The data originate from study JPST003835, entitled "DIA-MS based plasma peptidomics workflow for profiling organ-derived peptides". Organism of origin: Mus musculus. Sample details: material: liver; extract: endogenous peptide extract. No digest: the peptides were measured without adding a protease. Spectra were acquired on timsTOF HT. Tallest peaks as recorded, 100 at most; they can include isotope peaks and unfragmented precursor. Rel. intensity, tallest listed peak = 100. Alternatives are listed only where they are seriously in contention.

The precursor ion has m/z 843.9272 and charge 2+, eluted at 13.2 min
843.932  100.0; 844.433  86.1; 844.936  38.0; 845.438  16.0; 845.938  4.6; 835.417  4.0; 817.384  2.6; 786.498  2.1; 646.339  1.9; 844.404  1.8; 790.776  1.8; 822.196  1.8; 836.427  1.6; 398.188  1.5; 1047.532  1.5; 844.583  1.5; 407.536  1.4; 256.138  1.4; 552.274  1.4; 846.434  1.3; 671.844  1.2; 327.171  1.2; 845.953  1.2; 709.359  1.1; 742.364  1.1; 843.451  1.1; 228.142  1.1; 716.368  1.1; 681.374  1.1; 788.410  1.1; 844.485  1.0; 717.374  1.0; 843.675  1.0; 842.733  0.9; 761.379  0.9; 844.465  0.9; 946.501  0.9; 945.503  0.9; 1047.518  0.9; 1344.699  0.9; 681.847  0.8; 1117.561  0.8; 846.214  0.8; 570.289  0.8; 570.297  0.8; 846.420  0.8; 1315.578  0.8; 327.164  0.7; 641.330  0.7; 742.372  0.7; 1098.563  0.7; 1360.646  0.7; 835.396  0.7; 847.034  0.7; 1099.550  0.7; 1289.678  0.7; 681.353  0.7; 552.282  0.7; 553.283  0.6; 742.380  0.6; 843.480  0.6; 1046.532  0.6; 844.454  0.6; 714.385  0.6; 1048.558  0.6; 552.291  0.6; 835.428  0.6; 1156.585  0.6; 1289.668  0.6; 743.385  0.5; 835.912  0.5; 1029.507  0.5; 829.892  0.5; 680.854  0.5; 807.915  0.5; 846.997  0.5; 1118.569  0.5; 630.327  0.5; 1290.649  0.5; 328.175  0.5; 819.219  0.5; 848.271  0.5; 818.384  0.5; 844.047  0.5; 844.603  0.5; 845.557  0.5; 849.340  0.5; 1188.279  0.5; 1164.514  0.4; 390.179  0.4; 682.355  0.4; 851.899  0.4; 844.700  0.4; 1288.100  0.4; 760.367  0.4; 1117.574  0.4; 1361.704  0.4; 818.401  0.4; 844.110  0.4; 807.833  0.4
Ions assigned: y8 (646.339); y9 (760.367); y10 (817.384); y11 (945.503); y12 (1046.532); y13 (1117.574); y15 (1289.668); y16^2 (680.854); y17^2 (716.368); b4 (327.164); b7 (570.289); b8 (641.330); b9 (742.372); b13 (1098.563); y9-H2O (742.364); y12-NH3 (1029.507); y13-H2O (1099.550); y16-H2O^2 (671.844); b7-H2O (552.274); a9 (714.385); precursor-NH3^2 (835.417); precursor^2 (843.932); y16^2+i (681.353); y10+i (818.384); precursor-NH3^2+i (835.912); y11+i (946.501); y13+i (1118.569)
ID: [Acetyl]-AAAAATAATKGNGGGSGRVG
Confidence: 99%
Theoretical neutral mass: 1685.8445 Da
Mass error: -2.8 ppm
Bonds covered: 10 of 19
Protein match: Very-long-chain (3R)-3-hydroxyacyl-CoA dehydratase 2 (Hacd2, Q9D3B1)
Location: 2-21
Observed mass: 1685.840 Da
Residues whose order the peaks leave open: A1-A3, T6-A7, G14-G20